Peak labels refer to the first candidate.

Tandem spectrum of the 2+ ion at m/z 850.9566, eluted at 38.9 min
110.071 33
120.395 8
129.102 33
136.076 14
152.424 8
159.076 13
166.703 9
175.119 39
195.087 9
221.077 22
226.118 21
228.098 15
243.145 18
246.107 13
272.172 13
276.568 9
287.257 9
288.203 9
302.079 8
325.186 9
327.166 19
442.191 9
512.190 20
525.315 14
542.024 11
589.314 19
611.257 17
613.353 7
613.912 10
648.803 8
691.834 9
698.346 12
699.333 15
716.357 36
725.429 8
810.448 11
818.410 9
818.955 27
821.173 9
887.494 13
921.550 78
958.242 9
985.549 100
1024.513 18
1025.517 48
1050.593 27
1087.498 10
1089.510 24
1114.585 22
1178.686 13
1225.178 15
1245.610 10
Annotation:
mz,ion
159.076,b2
175.119,y1
228.098,b3-H2O
246.107,b3
327.166,b4-H2O
442.191,b5-NH3
525.315,y5-CH4SO
589.314,y5
698.346,b7-H2O
699.333,b7-NH3
716.357,b7
725.429,y7-CH4SO
818.955,p-CH4SO++
921.550,y9-CH4SO
985.549,y9
1050.593,y10-CH4SO
1114.585,y10
1178.686,y11-CH4SO
First choice: SASVNKEPVSLPGIM[Oxidation]R [0.90]
Monoisotopic mass: 1699.8927 Da | Matched intensity: 49% | Species: Homo sapiens | Residues whose order the peaks leave open: S1-A2, V4-K6, P8-L11, P12-M15

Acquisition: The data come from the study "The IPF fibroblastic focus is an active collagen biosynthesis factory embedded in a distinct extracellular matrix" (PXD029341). Organism of origin: Homo sapiens. Experimental condition: material: lung tissue, laser capture microdissected; clinical group: non-fibrotic control. Enzyme used for proteolysis: trypsin. For these measurements the instrument was Q Exactive HF and fragmentation was done by HCD.